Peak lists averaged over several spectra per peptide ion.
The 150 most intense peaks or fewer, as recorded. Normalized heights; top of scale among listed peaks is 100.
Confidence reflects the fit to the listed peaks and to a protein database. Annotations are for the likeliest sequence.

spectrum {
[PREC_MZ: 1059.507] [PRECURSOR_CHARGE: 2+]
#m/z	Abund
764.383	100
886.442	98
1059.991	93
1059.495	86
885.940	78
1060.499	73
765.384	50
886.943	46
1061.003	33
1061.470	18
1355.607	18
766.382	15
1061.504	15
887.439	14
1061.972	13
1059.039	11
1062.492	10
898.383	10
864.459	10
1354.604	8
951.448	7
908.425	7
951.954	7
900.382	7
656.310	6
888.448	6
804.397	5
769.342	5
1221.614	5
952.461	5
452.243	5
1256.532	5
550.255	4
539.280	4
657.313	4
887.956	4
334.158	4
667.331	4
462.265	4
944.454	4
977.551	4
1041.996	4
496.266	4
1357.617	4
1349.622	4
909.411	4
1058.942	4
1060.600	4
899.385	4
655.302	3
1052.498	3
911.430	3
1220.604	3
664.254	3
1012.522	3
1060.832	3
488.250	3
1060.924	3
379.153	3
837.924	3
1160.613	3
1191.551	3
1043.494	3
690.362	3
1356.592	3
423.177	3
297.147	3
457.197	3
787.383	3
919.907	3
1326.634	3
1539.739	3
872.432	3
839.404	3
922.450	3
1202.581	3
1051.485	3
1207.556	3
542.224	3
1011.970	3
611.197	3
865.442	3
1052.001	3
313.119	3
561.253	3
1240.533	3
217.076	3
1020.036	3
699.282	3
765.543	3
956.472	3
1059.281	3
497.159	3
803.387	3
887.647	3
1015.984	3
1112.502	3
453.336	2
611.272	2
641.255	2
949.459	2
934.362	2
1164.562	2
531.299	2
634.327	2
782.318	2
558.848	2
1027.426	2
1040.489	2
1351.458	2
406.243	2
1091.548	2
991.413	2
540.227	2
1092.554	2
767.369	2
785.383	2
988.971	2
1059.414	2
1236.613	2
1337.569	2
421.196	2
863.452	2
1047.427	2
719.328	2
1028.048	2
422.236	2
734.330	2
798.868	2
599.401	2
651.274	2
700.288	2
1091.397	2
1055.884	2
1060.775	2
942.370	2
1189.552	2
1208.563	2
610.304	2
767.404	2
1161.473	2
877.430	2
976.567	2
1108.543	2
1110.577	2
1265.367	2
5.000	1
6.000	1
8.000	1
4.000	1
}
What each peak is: 452.243 y4, 539.280 y5 +S, 610.304 y6 +A, 667.331 y7 +G, 764.383 y8 +P, 863.452 y9 +V, 1091.548 y11 +DL, 1220.604 y12 +E, 1349.622 y13 +E, 885.940 y17^2, 951.448 y18^2 +M, 1015.984 y19^2 +E, 217.076 b2 +SE, 542.224 b5 +MPP, 655.302 b6 +L, 769.342 b7 +N, 898.383 b8 +E, 1027.426 b9 +E, 1354.604 b12 +DLV, 1202.581 y12-18, 877.430 y17-17^2, 1337.569 b12-17, 1059.495 prec^2, 422.236 internal PPLN, 561.253 internal PGASFT, 765.384 y8 13C, 766.382 y8 13C2, 886.442 y17^2 13C, 886.943 y17^2 13C2, 887.439 y17^2 13C3, 899.385 b8 13C, 951.954 y18^2 13C, 952.461 y18^2 13C2, 1059.991 prec^2 13C, 1060.499 prec^2 13C2, 1092.554 y11 13C
Top candidate: SEMPPLNEEDLVPGASFTGK (near certain)
Modified residues: none
Calculated mass: 2116.9987 Da
Share of listed intensity explained: 64%
Bonds covered: 14 of 19
Residues the ladder does not order: D10-L11, F17-K20

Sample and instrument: The sample derives from Zea mays. These are CID spectra.